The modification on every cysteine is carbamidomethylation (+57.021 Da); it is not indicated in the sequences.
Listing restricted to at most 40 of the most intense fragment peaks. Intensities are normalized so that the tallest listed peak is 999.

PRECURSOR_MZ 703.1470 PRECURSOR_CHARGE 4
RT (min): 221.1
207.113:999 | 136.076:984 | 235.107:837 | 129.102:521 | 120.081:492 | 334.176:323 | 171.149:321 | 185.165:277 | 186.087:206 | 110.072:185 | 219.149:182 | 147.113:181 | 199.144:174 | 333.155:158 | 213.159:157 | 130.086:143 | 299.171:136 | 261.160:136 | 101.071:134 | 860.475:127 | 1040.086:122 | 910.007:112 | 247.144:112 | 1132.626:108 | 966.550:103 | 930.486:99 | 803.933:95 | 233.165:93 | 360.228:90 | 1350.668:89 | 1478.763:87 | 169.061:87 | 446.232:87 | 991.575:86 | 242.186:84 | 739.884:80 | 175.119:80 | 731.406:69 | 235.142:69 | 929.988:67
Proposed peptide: AYVVLGQFLVLKKDEDLFREWLK - 99%
Modifications: none | Chemical formula: C135H209N31O34 | Monoisotopic mass: 2808.5578 Da | Precursor error: +0.4 ppm | Cleavages seen: 12 of 22 | Source protein: Barrier-to-autointegration factor (BANF1, O75531) | Organism: Homo sapiens | Neutral mass: 2808.559 Da | Residues whose order the peaks leave open: A1-Y2, V4-L5, G6-Q7, F8-V10, D14-D16, R19-L22
Explained peaks:
imm Q: 101.071
imm F: 120.081
y_1-H2O: 129.102
y_1-NH3: 130.086
imm Y: 136.076
y_1: 147.113
int VV-CO: 171.149
int VL-CO: 185.165
int GQ: 186.087
int VV: 199.144
a_2: 207.113
int VL: 213.159
int FL-CO: 233.165
b_2: 235.107
y_2-H2O: 242.186
int FL: 261.160
int LGQ: 299.171
int GQF: 333.155
b_3: 334.176
int FLV: 360.228
b_7: 731.406
y_11++: 739.884
y_12++: 803.933
y_13++: 860.475
b_16++: 910.007
b_17++: 966.550
b_18++: 1040.086
y_18++: 1132.626
y_10: 1350.668
y_11: 1478.763

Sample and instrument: The sample was sourced from Homo sapiens. Recorded for this sample: material: peripheral blood mononuclear cells; treatment: inflammatory stimulation; extract: nuclear proteins; method: Q Exactive LC-MS/MS. enzyme=trypsin. The fragmentation method was HCD.